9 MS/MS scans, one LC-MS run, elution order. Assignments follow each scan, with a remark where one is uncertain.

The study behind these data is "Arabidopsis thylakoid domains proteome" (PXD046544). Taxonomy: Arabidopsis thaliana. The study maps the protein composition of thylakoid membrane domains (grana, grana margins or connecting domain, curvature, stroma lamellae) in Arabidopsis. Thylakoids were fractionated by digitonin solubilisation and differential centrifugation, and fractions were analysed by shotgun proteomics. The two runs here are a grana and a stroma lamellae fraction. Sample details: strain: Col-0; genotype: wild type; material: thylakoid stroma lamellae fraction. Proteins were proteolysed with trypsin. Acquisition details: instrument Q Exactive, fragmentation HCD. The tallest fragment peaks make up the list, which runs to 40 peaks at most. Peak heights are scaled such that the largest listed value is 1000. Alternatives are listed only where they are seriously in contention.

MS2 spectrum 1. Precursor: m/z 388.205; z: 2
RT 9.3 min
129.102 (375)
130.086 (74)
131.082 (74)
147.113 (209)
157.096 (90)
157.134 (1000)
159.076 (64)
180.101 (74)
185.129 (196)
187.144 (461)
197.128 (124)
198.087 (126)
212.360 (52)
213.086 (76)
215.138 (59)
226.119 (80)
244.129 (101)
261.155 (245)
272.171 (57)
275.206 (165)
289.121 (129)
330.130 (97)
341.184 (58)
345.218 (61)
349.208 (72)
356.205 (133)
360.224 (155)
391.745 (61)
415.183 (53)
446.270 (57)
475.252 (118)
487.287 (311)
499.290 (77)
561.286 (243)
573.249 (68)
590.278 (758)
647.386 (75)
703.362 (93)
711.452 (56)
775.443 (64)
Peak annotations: {"157.13": "a(2)", "590.28": "y(5)", "129.10": "y(1)-H2O", "261.16": "y(2)", "147.11": "y(1)", "185.13": "b(2)", "360.22": "y(3)", "475.25": "y(4)", "244.13": "y(2)-NH3", "330.13": "internal DDV", "703.36": "y(6)", "130.09": "y(1)-NH3", "573.25": "y(5)-NH3", "415.18": "b(4)"}
Putative IDs:
- ALDDVNK picked at isotope +1 (prob. 0.99)
Modifications: none; Share of listed intensity explained: 55%

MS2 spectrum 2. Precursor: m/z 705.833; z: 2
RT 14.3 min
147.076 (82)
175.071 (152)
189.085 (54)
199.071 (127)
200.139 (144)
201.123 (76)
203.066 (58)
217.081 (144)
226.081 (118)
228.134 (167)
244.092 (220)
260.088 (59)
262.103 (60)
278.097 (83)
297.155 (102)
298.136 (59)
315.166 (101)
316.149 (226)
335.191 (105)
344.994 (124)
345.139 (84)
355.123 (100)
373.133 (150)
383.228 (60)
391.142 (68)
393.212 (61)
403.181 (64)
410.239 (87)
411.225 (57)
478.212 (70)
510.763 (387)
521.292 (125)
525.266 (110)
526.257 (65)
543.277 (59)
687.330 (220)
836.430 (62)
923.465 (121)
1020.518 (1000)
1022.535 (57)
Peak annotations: {"1020.52": "y(10)", "510.76": "y(10)^2", "316.15": "internal ESV", "244.09": "b(3)-H2O", "175.07": "b(2)", "373.13": "b(4)-H2O", "217.08": "internal SE", "199.07": "internal SE-H2O", "521.29": "y(5)", "923.47": "y(9)", "335.19": "y(3)", "147.08": "a(2)", "391.14": "b(4)", "403.18": "internal SESV", "836.43": "y(8)", "262.10": "b(3)", "189.09": "internal ST"}
Putative IDs:
- SSSEPSESVSVSTK (prob. 0.99)
Modifications: none; Share of listed intensity explained: 60%

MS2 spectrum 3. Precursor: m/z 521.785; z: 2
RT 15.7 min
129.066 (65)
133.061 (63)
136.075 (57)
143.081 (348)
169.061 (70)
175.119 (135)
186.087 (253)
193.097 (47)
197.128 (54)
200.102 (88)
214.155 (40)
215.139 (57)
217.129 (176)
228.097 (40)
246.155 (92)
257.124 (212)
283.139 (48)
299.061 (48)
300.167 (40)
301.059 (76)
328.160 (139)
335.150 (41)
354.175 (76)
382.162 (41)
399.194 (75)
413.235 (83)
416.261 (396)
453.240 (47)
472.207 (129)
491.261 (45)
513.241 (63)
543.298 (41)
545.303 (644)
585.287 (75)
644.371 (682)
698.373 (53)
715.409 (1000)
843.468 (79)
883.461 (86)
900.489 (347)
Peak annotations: {"715.41": "y(7)", "644.37": "y(6)", "545.30": "y(5)", "416.26": "y(4)", "143.08": "b(2)", "900.49": "y(9)", "186.09": "internal GQ", "257.12": "internal AGQ", "328.16": "b(4)", "175.12": "y(1)", "246.16": "y(2)", "200.10": "b(3)", "883.46": "y(9)-NH3", "413.24": "y(8)-H2O^2", "843.47": "y(8)", "399.19": "b(5)", "129.07": "internal AG", "300.17": "a(4)"}
Putative IDs:
- AAGQAVEGIAR (prob. 0.99)
Modifications: none; Share of listed intensity explained: 77%

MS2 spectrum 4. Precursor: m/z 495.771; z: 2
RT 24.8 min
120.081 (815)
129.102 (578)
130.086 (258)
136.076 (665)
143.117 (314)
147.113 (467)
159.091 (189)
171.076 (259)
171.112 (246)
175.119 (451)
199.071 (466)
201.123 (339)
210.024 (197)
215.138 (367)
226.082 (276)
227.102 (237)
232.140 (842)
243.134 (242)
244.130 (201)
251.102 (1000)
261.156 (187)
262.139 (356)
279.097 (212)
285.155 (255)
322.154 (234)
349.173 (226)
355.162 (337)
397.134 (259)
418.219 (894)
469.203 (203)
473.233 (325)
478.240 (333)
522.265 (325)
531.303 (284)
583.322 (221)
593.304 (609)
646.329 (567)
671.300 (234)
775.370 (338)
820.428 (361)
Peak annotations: {"120.08": "imm. F", "593.30": "y(5)", "175.12": "y(1)", "820.43": "y(7)", "522.27": "y(4)", "143.12": "a(2)", "285.16": "b(3)", "171.11": "b(2)"}
Putative IDs:
- VANLAFEAR (prob. 0.99)
Modifications: none; Share of listed intensity explained: 22%

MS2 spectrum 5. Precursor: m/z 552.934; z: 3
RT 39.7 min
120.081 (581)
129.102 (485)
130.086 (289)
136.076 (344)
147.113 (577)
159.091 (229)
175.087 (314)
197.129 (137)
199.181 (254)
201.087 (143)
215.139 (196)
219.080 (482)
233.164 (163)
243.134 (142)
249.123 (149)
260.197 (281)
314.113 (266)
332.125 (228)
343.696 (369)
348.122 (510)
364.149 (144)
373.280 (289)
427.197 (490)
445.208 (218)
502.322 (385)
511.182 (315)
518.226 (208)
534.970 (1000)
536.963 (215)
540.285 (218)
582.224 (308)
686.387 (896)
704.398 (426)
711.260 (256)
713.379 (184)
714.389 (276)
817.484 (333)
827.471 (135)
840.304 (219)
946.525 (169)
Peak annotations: {"686.39": "y(5)-H2O", "147.11": "y(1)", "348.12": "b(3)", "427.20": "internal ELW[Oxidation]-H2O", "129.10": "y(1)-H2O", "219.08": "b(2)", "704.40": "y(5)", "502.32": "y(4)", "343.70": "y(5)-H2O^2", "136.08": "imm. Y", "817.48": "y(6)", "511.18": "b(4)", "582.22": "b(5)", "130.09": "y(1)-NH3", "373.28": "y(3)", "260.20": "y(2)", "314.11": "internal W[Oxidation]E-H2O", "711.26": "b(6)", "159.09": "imm. W", "332.13": "internal W[Oxidation]E", "840.30": "b(7)", "445.21": "internal ELW[Oxidation]", "518.23": "b(5)-CH4SO", "215.14": "internal EL-CO", "946.53": "y(7)", "364.15": "internal AEY", "201.09": "internal AE", "243.13": "internal EL"}
Putative IDs:
- M[Oxidation]AEYAEELW[Oxidation]ELLK (prob. 0.90)
Modifications: oxidation on M1 and oxidation on W9; Share of listed intensity explained: 72%

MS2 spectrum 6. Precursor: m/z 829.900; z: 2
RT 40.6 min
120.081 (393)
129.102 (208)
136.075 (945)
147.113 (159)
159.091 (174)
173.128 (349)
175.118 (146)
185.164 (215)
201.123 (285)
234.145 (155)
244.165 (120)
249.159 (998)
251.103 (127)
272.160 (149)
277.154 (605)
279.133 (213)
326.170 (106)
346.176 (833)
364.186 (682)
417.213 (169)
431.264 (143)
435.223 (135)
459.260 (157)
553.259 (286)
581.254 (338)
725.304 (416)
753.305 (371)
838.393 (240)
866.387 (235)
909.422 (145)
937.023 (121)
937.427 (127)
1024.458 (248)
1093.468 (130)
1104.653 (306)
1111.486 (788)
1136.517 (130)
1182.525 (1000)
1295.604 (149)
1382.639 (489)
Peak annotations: {"1182.53": "y(12)", "249.16": "a(2)", "136.08": "imm. Y", "346.18": "b(3)-H2O", "1111.49": "y(11)", "364.19": "b(3)", "277.15": "b(2)", "1382.64": "y(14)", "725.30": "y(7)", "120.08": "imm. F", "173.13": "internal SI-CO", "553.26": "y(5)", "201.12": "internal SI", "1024.46": "y(10)", "838.39": "y(8)", "129.10": "y(1)-H2O", "147.11": "y(1)", "459.26": "b(4)-H2O", "234.15": "y(2)", "1295.60": "y(13)", "272.16": "internal SIA", "909.42": "y(9)", "435.22": "internal YSIA", "1093.47": "y(11)-H2O", "251.10": "internal YS"}
Putative IDs:
- LYSIASS[Formyl]AIGDFGDSK (prob. 0.60)

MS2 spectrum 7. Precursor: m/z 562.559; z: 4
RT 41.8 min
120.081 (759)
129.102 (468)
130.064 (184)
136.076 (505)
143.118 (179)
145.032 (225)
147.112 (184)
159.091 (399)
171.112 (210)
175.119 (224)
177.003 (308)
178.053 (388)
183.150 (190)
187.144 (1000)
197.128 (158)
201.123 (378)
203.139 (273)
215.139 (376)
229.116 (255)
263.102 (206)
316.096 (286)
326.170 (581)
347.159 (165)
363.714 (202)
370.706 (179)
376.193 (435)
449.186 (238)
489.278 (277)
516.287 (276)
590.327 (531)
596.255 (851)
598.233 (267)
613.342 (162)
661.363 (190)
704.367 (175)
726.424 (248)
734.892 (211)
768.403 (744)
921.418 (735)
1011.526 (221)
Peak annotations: {"120.08": "imm. F", "136.08": "imm. Y", "516.29": "y(4)", "726.42": "y(6)", "175.12": "y(1)", "363.71": "y(6)^2"}
Putative IDs:
- FKLEDSAEVKPYIPLLNNR picked at isotope +1 (prob. 0.60)

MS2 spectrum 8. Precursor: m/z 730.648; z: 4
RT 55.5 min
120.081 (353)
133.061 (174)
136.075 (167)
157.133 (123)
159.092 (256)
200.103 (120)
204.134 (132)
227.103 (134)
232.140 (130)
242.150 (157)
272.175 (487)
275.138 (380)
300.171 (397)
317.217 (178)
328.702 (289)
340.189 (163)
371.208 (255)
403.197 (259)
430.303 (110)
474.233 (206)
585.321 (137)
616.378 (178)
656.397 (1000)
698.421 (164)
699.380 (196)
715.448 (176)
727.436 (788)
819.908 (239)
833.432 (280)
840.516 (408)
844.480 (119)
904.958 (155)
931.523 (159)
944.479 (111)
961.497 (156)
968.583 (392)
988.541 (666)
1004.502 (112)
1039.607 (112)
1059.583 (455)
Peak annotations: {"656.40": "y(6)", "727.44": "y(7)", "272.18": "a(2)", "840.52": "y(8)", "300.17": "b(2)", "968.58": "y(10)", "120.08": "imm. F", "328.70": "y(6)^2", "159.09": "imm. W", "371.21": "b(3)", "819.91": "b(14)^2", "317.22": "y(3)", "136.08": "imm. Y", "340.19": "internal PEI", "242.15": "internal LGA", "904.96": "b(16)^2", "227.10": "internal PE", "204.13": "y(2)", "200.10": "internal GAA", "1039.61": "y(11)", "1004.50": "b(19)^2", "430.30": "y(4)"}
Putative IDs:
- WLAYGEIINGRFAM[Oxidation]LGAAGAIAPEILGK picked at isotope +1 (prob. 0.99)
Modifications: oxidation on M14; Share of listed intensity explained: 61%

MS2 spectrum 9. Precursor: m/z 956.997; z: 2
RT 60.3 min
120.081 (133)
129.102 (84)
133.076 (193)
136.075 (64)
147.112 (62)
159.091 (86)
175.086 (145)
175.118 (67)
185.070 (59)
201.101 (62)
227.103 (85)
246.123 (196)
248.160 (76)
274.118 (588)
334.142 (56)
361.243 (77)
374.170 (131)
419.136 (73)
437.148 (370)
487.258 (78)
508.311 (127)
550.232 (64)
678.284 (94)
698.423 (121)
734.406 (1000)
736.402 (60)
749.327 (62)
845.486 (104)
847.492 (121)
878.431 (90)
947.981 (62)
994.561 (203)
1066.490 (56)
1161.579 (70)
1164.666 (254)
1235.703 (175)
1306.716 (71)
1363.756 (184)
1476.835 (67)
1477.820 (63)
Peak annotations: {"734.41": "y(6)", "437.15": "b(3)", "1164.67": "y(10)", "994.56": "y(8)", "1363.76": "y(13)", "1235.70": "y(11)", "120.08": "imm. F", "374.17": "internal PEF", "508.31": "y(4)", "847.49": "y(7)", "678.28": "b(6)", "159.09": "imm. W", "227.10": "internal PE", "129.10": "y(1)-H2O", "361.24": "y(3)", "248.16": "y(2)", "419.14": "b(3)-H2O", "1161.58": "b(11)-H2O", "1476.84": "y(14)", "550.23": "b(4)", "147.11": "y(1)", "749.33": "b(7)", "947.98": "precursor-H2O^2", "1066.49": "b(10)"}
Putative IDs:
- W[Dioxidation]AM[Oxidation]LGAAGIFIPEFLTK (prob. 0.90)
Modifications: dioxidation on W1 and oxidation on M3; Share of listed intensity explained: 65%